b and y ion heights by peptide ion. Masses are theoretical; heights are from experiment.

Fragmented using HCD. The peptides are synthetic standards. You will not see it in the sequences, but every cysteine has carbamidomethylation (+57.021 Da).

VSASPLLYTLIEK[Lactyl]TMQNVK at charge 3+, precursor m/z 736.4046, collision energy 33
  147.113 ... 38.9 = y1
  187.108 ... 30.7 = b2
  246.181 ... 13.4 = y2
  258.145 ... 8.6 = b3
  345.177 ... 14.3 = b4
  360.224 ... 39.4 = y3
  460.747 ... 3.5 = y7++
  488.283 ... 32.1 = y4
  555.314 ... 15.4 = b6
  619.323 ... 49.1 = y5
  668.398 ... 28.6 = b7
  720.371 ... 79.0 = y6
  831.461 ... 6.7 = b8
  920.487 ... 62.0 = y7
  932.509 ... 7.6 = b9
  1045.593 ... 11.8 = b10
  1049.530 ... 100.0 = y8
  1158.677 ... 4.3 = b11
  1162.614 ... 54.2 = y9
  1275.698 ... 16.0 = y10
  1376.745 ... 17.6 = y11
  1539.809 ... 12.9 = y12
  1652.893 ... 4.3 = y13

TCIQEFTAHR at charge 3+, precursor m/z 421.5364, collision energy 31
  156.593 ... 9.1 = y2++
  175.119 ... 85.1 = y1
  192.111 ... 12.9 = y3++
  242.635 ... 13.2 = y4++
  262.086 ... 67.6 = b2
  312.178 ... 48.6 = y2
  316.169 ... 9.9 = y5++
  375.170 ... 18.8 = b3
  383.215 ... 77.3 = y3
  484.263 ... 100.0 = y4
  501.262 ... 13.3 = y8++
  503.228 ... 21.6 = b4
  631.331 ... 54.9 = y5
  632.271 ... 15.8 = b5
  760.374 ... 43.2 = y6
  779.339 ... 1.6 = b6
  880.387 ... 0.5 = b7
  888.432 ... 9.5 = y7

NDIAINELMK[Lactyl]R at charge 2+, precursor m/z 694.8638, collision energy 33
  175.119 ... 14.9 = y1
  230.077 ... 58.6 = b2
  343.161 ... 55.3 = b3
  375.235 ... 7.3 = y2
  414.198 ... 24.1 = b4
  431.726 ... 0.3 = y6++
  488.268 ... 0.3 = y7++
  506.276 ... 12.7 = y3
  527.282 ... 2.9 = b5
  619.360 ... 17.6 = y4
  637.842 ... 1.1 = y10++
  641.325 ... 0.4 = b6
  748.402 ... 15.3 = y5
  770.368 ... 1.3 = b7
  862.445 ... 70.5 = y6
  975.529 ... 54.8 = y7
  1046.566 ... 100.0 = y8
  1159.650 ... 14.0 = y9
  1274.677 ... 1.3 = y10

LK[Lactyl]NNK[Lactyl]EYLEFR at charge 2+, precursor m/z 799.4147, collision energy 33
  175.119 ... 13.7 = y1
  314.207 ... 27.4 = b2
  322.187 ... 27.7 = y2
  428.250 ... 6.0 = b3
  451.230 ... 16.1 = y3
  542.293 ... 4.0 = b4
  564.314 ... 14.9 = y4
  574.303 ... 1.1 = b8++
  727.377 ... 26.5 = y5
  742.409 ... 3.2 = b5
  742.873 ... 2.7 = y10++
  856.420 ... 30.3 = y6
  871.452 ... 0.8 = b6
  1034.515 ... 0.7 = b7
  1056.536 ... 22.4 = y7
  1147.599 ... 0.9 = b8
  1170.579 ... 28.9 = y8
  1284.622 ... 100.0 = y9
  1484.738 ... 3.6 = y10

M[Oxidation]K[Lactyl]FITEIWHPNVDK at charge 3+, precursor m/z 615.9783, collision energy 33
  147.113 ... 48.8 = y1
  262.140 ... 15.1 = y2
  348.159 ... 32.4 = b2
  355.183 ... 5.7 = b5++
  355.185 ... 5.7 = y6++
  361.208 ... 5.2 = y3
  448.225 ... 9.9 = y7++
  475.251 ... 10.9 = y4
  495.227 ... 26.0 = b3
  572.304 ... 100.0 = y5
  608.311 ... 6.6 = b4
  619.812 ... 22.4 = y10++
  676.354 ... 9.4 = y11++
  709.359 ... 28.4 = b5
  709.363 ... 28.4 = y6
  838.401 ... 6.9 = b6
  895.442 ... 34.1 = y7
  1008.526 ... 22.9 = y8
  1137.565 ... 8.1 = b8
  1137.569 ... 8.1 = y9
  1238.616 ... 25.0 = y10

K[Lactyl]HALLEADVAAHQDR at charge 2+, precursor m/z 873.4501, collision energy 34
  175.119 ... 17.3 = y1
  338.182 ... 100.0 = b2
  409.219 ... 50.4 = b3
  418.204 ... 3.2 = y3
  522.303 ... 16.1 = b4
  555.263 ... 7.8 = y4
  626.300 ... 6.3 = y5
  635.388 ... 9.6 = b5
  697.338 ... 10.6 = y6
  764.430 ... 3.4 = b6
  773.392 ... 10.5 = y14++
  796.406 ... 25.1 = y7
  911.433 ... 12.5 = y8
  950.494 ... 3.3 = b8
  982.470 ... 24.7 = y9
  1111.513 ... 37.1 = y10
  1224.597 ... 31.5 = y11
  1337.681 ... 29.5 = y12
  1408.718 ... 50.5 = y13

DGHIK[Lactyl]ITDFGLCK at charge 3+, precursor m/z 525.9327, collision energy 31
  147.113 ... 12.1 = y1
  173.056 ... 3.6 = b2
  212.103 ... 2.0 = b4++
  310.115 ... 43.5 = b3
  312.161 ... 39.7 = b5++
  368.703 ... 2.0 = b6++
  419.227 ... 22.7 = b7++
  423.199 ... 32.8 = b4
  476.740 ... 0.4 = b8++
  477.249 ... 10.6 = y4
  623.315 ... 100.0 = b5
  624.317 ... 0.2 = y5
  736.399 ... 24.5 = b6
  837.446 ... 2.1 = b7
  952.473 ... 17.6 = b8
  1156.563 ... 0.4 = b10

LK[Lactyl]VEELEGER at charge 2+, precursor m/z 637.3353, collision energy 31
  175.119 ... 16.6 = y1
  302.158 ... 0.2 = y5++
  304.162 ... 1.4 = y2
  314.207 ... 64.6 = b2
  361.183 ... 9.4 = y3
  413.276 ... 12.6 = b3
  480.735 ... 0.4 = y8++
  485.758 ... 0.4 = b8++
  490.226 ... 6.5 = y4
  542.318 ... 0.9 = b4
  580.793 ... 6.4 = y9++
  603.310 ... 12.6 = y5
  671.361 ... 1.1 = b5
  732.352 ... 16.1 = y6
  784.445 ... 0.1 = b6
  861.395 ... 56.1 = y7
  960.463 ... 100.0 = y8
  1160.579 ... 8.2 = y9

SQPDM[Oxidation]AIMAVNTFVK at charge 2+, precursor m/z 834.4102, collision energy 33
  147.113 ... 32.9 = y1
  216.098 ... 50.3 = b2
  246.181 ... 16.2 = y2
  393.250 ... 11.9 = y3
  494.297 ... 11.7 = y4
  608.340 ... 25.2 = y5
  707.409 ... 16.6 = y6
  726.865 ... 24.0 = y13++
  778.446 ... 46.7 = y7
  909.486 ... 100.0 = y8
  1022.570 ... 54.6 = y9
  1093.607 ... 40.3 = y10
  1355.670 ... 11.7 = y12
  1452.723 ... 25.5 = y13